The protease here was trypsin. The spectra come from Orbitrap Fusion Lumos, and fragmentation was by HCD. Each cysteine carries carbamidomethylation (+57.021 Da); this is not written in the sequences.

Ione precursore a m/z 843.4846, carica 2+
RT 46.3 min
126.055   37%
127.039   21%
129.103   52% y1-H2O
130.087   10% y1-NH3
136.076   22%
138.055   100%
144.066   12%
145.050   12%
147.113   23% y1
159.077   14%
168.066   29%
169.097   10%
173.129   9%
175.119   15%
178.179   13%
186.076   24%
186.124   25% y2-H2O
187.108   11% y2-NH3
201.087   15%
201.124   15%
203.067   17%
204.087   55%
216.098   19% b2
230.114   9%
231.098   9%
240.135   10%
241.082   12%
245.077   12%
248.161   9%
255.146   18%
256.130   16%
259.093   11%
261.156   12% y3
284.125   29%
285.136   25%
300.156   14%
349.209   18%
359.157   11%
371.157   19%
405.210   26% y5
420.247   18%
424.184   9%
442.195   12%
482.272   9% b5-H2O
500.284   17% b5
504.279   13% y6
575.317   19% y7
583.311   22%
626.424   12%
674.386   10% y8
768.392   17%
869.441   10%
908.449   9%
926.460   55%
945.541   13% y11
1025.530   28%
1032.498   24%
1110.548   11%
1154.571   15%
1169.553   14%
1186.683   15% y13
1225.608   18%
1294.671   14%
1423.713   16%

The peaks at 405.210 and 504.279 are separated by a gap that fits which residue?
Subtraction gives 99.069, which matches the residue mass of valine (V) (99.068).

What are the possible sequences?
SQGKVLQATVVAVGSGGK [secure, 99%]
Probable co-eluting peptide: DSVSAAEVGTGQYATTK, charge 2, m/z 842.91; its peaks: 203.067 (b2), 248.161 (y2), 349.209 (y3), 420.247 (y4), 583.311 (y5), 768.392 (y7), 869.441 (y8), 926.460 (y9), 1025.530 (y10), 1154.571 (y11), 1225.608 (y12)